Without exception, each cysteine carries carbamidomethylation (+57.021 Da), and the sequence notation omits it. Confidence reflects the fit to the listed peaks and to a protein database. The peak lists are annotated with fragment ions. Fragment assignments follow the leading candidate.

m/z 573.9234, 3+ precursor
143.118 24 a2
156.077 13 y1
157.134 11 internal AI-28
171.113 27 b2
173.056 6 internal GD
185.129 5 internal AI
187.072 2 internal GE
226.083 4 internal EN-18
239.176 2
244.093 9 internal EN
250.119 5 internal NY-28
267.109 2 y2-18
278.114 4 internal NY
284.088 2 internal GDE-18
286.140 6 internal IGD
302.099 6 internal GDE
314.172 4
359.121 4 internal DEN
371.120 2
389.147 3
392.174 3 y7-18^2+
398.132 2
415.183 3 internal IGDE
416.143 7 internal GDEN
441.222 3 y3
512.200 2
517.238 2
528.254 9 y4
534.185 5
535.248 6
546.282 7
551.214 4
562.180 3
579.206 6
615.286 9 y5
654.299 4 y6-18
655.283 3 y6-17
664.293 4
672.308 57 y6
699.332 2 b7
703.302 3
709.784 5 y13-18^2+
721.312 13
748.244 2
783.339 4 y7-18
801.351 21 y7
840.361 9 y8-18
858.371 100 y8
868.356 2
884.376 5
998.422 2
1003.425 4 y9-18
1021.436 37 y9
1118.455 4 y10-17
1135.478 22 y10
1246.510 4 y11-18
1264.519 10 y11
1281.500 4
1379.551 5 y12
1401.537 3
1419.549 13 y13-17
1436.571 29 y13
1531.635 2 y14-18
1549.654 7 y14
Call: VAIGDENYGEGSSREH
Estimated probability: 99%
PTMs: none | Theoretical neutral mass: 1718.7496 Da | Share of listed intensity explained: 85% | Bonds covered: 13 of 15 | Source protein: Probable aconitate hydratase, mitochondrial (aco-2, P34455) | Measured neutral mass: 1718.748 Da | Order taken from the database: V1-A2, R14-E15

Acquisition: The sample was sourced from Caenorhabditis elegans. Sample conditions: strain: syp-4::ha(ie29); gfp::cosa-1(meIs8); genotype: HA-tagged SYP-4, GFP-tagged COSA-1; material: meiotic nuclei from germline; time: young adult (48 hours after L1); medium: peptone-enriched nematode growth medium with E. coli OP50; treatment: bait: anti-HA antibody (SYP-4::HA); extract: anti-HA immunoprecipitation, in-gel digestion. Proteins were proteolysed with chymotrypsin.